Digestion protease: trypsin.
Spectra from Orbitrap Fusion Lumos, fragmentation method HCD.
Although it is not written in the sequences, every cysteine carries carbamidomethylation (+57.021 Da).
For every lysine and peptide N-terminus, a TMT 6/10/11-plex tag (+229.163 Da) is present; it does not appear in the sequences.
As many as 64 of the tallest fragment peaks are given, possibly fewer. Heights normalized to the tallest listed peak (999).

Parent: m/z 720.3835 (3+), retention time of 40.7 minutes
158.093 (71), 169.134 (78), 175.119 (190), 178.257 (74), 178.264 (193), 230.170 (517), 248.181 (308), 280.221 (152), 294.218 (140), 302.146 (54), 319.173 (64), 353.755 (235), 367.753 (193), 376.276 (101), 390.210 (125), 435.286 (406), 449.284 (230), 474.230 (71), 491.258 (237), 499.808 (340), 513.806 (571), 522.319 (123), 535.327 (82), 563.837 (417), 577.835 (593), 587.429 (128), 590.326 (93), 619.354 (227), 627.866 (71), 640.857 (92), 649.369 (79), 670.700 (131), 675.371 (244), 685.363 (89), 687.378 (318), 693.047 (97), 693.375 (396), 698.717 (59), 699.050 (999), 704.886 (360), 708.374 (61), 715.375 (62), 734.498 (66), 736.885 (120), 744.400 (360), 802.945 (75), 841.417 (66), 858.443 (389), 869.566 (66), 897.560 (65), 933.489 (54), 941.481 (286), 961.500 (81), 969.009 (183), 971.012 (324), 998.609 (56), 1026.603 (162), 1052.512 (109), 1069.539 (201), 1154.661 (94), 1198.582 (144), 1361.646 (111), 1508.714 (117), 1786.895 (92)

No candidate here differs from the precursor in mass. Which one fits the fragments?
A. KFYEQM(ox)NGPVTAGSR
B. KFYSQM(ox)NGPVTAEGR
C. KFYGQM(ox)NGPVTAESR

Answer A: KFYEQM(ox)NGPVTAGSR.

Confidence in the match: almost certain
Fragment ions: {"175.119": "y1", "319.173": "y3", "390.210": "y4", "491.258": "y5", "590.326": "y6", "687.378": "y7", "744.400": "y8", "858.443": "y9", "587.429": "b1", "294.218": "b1++", "734.498": "b2", "367.753": "b2++", "897.560": "b3", "449.284": "b3++", "1026.603": "b4", "513.806": "b4++", "1154.661": "b5", "577.835": "b5++", "708.374": "b7++", "736.885": "b8++", "158.093": "y1-NH3", "302.146": "y3-NH3", "474.230": "y5-NH3", "841.417": "y9-NH3", "941.481": "y10-CH4SO", "1069.539": "y11-CH4SO", "1198.582": "y12-CH4SO", "1361.646": "y13-CH4SO", "1508.714": "y14-CH4SO", "869.566": "a3", "998.609": "a4", "699.050": "p-CH4SO+++", "230.170": "cleaved tag"}